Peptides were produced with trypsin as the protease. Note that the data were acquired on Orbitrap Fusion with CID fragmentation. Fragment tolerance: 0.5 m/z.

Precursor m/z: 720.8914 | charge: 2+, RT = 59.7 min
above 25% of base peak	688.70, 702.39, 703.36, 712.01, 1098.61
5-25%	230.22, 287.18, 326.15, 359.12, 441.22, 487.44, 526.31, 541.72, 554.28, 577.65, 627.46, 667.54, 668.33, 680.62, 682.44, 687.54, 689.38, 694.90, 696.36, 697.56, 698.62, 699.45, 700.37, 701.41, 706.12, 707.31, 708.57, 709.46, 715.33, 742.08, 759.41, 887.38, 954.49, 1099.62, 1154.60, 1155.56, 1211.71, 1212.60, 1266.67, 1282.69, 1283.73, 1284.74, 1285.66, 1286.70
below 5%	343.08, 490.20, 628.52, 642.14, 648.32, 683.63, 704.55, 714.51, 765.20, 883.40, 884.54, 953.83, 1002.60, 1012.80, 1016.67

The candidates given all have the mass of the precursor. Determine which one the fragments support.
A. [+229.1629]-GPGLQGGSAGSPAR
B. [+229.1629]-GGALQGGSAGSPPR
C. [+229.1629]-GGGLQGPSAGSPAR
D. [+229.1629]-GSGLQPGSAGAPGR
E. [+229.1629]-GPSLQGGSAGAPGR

The answer is [+229.1629]-GPGLQGGSAGSPAR, option A.

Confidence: 99%
Peak annotations:
287.18: b1
326.15: y3-NH3
441.22: b3
526.31: a4
554.28: b4
627.46: y7-H2O
682.44: b5
683.63: b5 isotope
702.39: y8
712.01: p-H2O²⁺
759.41: y9
883.40: b8
887.38: y10
954.49: b9
1098.61: b11
1099.62: b11 isotope
1154.60: y13
1155.56: y13 isotope
1266.67: b13